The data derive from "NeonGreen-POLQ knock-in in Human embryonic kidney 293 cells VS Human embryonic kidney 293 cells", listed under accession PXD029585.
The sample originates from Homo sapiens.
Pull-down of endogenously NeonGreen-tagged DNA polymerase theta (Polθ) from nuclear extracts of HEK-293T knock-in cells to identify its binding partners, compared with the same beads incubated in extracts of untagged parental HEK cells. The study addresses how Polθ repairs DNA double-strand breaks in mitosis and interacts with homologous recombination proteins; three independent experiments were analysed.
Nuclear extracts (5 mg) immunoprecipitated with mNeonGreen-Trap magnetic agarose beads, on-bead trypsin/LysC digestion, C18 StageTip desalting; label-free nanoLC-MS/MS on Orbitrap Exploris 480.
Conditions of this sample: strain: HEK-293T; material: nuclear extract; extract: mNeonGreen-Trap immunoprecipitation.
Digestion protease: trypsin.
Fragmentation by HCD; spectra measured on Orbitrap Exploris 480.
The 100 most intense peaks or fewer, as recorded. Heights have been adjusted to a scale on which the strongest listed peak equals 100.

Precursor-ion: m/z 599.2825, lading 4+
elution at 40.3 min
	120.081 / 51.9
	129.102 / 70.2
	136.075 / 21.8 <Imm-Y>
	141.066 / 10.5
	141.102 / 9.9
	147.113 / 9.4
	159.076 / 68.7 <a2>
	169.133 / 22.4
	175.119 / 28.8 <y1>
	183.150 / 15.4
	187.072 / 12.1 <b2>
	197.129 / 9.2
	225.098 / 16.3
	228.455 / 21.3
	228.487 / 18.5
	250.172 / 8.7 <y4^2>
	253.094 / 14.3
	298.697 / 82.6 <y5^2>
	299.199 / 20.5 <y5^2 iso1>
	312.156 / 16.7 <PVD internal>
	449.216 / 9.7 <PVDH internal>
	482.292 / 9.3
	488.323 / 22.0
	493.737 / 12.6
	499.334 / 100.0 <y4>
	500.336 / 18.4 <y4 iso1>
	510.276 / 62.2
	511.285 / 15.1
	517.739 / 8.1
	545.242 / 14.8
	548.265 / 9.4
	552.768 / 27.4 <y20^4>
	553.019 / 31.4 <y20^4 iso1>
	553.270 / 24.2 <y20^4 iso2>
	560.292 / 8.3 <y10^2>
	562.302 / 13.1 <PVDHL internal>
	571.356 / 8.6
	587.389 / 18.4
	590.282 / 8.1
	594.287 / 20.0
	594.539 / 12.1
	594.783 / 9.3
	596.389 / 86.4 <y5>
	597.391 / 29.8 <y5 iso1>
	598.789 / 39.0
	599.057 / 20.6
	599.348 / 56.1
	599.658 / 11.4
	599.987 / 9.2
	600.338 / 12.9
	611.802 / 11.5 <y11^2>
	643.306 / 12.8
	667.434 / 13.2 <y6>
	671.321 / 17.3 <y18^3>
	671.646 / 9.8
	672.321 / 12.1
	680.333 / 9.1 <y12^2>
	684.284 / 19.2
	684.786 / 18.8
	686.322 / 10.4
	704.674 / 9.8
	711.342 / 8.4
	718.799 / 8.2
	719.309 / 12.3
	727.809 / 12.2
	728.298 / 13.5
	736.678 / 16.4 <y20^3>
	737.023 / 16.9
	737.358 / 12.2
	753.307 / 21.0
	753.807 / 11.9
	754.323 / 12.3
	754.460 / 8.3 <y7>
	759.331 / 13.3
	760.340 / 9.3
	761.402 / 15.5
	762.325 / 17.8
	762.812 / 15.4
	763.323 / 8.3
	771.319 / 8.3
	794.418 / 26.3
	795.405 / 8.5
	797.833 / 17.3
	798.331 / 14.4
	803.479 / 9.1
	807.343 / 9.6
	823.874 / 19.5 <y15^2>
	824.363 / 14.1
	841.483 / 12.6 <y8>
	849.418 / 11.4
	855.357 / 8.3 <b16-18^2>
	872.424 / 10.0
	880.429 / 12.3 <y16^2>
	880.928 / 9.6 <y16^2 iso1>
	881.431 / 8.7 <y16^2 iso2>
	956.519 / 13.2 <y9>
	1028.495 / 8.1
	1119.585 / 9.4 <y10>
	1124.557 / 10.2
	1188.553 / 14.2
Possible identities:
#1 DAPVDHLGTEHCYDSSAPPKVR (prob. 99%)
PTMs: none
Calculated mass: 2393.1070 Da
Precursor mass error: -2.6 ppm
Share of listed intensity explained: 41%
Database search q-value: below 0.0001
Protein match: Endonuclease III-like protein 1 (NTHL1, P78549)
Position in protein: 99-120
Precursor neutral mass: 2393.101 Da